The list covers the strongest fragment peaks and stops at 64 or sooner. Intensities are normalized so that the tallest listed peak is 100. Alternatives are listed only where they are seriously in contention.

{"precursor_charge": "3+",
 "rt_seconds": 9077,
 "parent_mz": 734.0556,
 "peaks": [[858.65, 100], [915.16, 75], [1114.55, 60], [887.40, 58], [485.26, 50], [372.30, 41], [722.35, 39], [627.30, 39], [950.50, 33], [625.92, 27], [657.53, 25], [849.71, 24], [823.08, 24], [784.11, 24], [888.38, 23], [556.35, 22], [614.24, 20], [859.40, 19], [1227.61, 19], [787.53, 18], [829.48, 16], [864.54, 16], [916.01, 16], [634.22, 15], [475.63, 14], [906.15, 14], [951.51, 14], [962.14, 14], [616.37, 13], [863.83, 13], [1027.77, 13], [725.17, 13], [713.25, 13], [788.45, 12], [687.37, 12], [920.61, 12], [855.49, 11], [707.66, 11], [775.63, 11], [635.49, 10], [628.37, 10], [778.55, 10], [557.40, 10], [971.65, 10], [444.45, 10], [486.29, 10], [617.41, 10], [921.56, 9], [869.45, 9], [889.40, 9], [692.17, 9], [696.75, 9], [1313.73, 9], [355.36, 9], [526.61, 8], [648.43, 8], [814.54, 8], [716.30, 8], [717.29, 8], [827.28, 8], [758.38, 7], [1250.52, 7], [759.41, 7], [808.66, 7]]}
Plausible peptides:
1. VC[+57.0215]TIC[+57.0215]PGVFDTPLLAALPQK - secure, 99%
Theoretical neutral mass: 2199.1432 Da; Mass error: +0.8 ppm; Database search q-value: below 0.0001
Fragment assignments: 372.30 is y3 | 485.26 is y4 | 486.29 is y4 M+1 | 526.61 is y10²⁺ | 556.35 is y5 | 557.40 is y5 M+1 | 625.92 is b11²⁺ | 627.30 is y6 | 628.37 is y6 M+1 | 634.22 is b5 | 648.43 is y12-H2O²⁺ | 657.53 is y12²⁺ | 713.25 is b6-H2O | 778.55 is b14-H2O²⁺ | 784.11 is y15²⁺ | 787.53 is b14²⁺ | 823.08 is b15²⁺ | 858.65 is b16²⁺ | 859.40 is a8 | 863.83 is y16²⁺ | 869.45 is b8-H2O | 887.40 is b8 | 888.38 is b8 M+1 | 906.15 is b17-H2O²⁺ | 915.16 is b17²⁺ | 920.61 is y17²⁺ | 950.50 is y9 | 951.51 is y9 M+1 | 962.14 is y18-H2O²⁺ | 1027.77 is b19²⁺ | 1250.52 is b11 | 1313.73 is y12

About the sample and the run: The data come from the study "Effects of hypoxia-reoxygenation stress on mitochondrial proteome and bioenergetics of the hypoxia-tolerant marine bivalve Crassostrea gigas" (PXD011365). Organism of origin: Magallana gigas. Experimental condition: material: gill mitochondria; extract: phosphoprotein-enriched mitochondrial proteins. The peptides result from digestion with trypsin. Ion dissociation was performed by CID. Fragment masses are of low resolution, good to about 0.5 m/z.